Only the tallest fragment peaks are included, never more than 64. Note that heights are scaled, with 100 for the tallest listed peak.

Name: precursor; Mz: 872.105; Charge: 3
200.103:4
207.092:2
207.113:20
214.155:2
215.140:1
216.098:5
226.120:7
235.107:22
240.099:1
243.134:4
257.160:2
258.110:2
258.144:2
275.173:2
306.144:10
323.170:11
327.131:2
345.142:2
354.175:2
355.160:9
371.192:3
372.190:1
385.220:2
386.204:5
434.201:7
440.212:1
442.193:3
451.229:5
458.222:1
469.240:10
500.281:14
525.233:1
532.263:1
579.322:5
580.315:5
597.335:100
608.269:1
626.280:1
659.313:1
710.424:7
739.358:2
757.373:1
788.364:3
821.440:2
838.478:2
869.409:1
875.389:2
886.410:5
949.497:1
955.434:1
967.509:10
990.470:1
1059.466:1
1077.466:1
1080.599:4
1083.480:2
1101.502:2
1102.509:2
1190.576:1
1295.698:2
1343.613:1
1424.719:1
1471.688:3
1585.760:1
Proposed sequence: SFAQPQESTTLESQLEQLPPQQK
Estimated confidence: 99%
Modified residues: none | Formula: C113H180N30O41 | Theoretical neutral mass: 2613.2922 Da | Bond coverage: 16 of 22
Ions assigned: y5 (597.335), b2 (235.107), a2 (207.113), y4 (500.281), int. PPQ (323.170), b3 (306.144), y8 (967.509), int. PQE (355.160), int. QP (226.120), b4 (434.201), y6 (710.424), int. PPQQ (451.229), int. SQ (216.098), y3-17 (386.204), y5-17 (580.315), int. LE (243.134), y9 (1080.599), int. AQ (200.103), b7 (788.364), int. PQES (442.193), int. QLE (371.192), y2-17 (258.144), int. QPQ (354.175), y3-18 (385.220), y2 (275.173), int. QE (258.110), y11 (1295.698), int. QES-18 (327.131), y7 (838.478), b8 (875.389), y7-17 (821.440), y2-18 (257.160), int. QES (345.142), int. TL (215.140), y12 (1424.719), b6 (659.313), int. QE-18 (240.099), int. LESQ (458.222), b10 (1077.466), b11 (1190.576), b10-18 (1059.466), y8-18 (949.497)

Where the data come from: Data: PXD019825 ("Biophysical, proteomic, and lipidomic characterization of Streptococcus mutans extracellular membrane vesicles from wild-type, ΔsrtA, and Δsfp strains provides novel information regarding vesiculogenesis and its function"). The origin of the sample is Streptococcus mutans serotype C. The sample: material: cytoplasmic membrane; medium: Terleckyj defined medium; genotype: sfp deletion. Digestion enzyme: trypsin. Spectra from Q Exactive HF.